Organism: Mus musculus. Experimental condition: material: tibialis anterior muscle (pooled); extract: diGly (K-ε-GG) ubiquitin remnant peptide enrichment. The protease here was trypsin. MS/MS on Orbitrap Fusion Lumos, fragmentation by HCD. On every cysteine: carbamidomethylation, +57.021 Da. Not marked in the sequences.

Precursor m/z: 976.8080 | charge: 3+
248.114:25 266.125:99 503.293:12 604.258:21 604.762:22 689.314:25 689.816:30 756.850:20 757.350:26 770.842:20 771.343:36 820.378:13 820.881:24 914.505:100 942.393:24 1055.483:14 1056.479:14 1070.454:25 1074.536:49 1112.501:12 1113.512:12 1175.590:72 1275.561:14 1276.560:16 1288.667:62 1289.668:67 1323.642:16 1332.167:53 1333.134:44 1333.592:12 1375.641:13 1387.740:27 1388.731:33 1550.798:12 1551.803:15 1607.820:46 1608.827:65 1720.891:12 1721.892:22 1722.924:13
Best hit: AGHPFMWNEHLGYVLTCPSNLGTGLR via the M+1 peak
Assignment confidence: fairly confident
Also possible: none in contention
Modifications: only the fixed ones
From protein: Creatine kinase M-type (Ckm, P07310)
Protein positions: 267-292
Protein's organism: Mus musculus
Precursor neutral mass: 2927.402 Da (M+1 peak)
Order not shown by the fragments: A1-H3, P4-E9, P18-L21, G22-R26
Peak assignments:
503.29 y5
914.51 y9
1074.54 y10
1175.59 y11
1288.67 y12
1387.74 y13
1550.80 y14
1607.82 y15
1720.89 y16
266.13 b3
1070.45 b9
604.26 b10 2+
689.31 b12 2+
770.84 b13 2+
820.38 b14 2+
248.11 b3-H2O
604.76 b10 2+ M+1
689.82 b12 2+ M+1
771.34 b13 2+ M+1
820.88 b14 2+ M+1
1289.67 y12 M+1
1551.80 y14 M+1
1608.83 y15 M+1
1721.89 y16 M+1